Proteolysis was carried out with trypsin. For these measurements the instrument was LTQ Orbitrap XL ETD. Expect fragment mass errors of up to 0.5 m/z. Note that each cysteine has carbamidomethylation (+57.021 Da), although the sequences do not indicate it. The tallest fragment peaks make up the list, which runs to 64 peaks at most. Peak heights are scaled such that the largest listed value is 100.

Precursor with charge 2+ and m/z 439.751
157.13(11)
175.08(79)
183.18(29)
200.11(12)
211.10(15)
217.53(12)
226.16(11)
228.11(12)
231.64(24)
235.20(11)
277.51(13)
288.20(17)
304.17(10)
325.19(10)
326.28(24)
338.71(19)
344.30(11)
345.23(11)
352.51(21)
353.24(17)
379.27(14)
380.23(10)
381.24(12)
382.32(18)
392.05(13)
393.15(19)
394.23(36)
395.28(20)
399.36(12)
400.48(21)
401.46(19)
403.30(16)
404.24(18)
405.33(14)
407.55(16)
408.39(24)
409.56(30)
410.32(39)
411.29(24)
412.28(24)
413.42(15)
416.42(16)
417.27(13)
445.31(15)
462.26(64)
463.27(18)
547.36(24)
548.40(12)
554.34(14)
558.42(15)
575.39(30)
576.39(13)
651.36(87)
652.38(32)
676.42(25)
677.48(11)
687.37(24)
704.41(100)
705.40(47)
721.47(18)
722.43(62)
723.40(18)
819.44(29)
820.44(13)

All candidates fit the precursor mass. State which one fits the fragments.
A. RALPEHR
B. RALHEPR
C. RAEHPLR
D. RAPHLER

Candidate D. b and y ions that find a matching peak: 7 for A, 9 for B, 8 for C and 16 for D.

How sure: 99%
Peak annotations:
| m/z | ion |
|---|---|
| 704.41 | b6 |
| 651.36 | y5 |
| 175.08 | y1 |
| 462.26 | b4 |
| 722.43 | y6 |
| 705.40 | b6 isotope |
| 652.38 | y5 isotope |
| 575.39 | b5 |
| 326.28 | y5++ |
| 687.37 | b6-NH3 |
| 463.27 | b4 isotope |
| 723.40 | y6 isotope |
| 211.10 | b2-NH3 |
| 554.34 | y4 |
| 417.27 | y3 |
| 576.39 | b5 isotope |
| 228.11 | b2 |
| 200.11 | a2 |
| 157.13 | y1-H2O |
| 325.19 | b3 |
| 304.17 | y2 |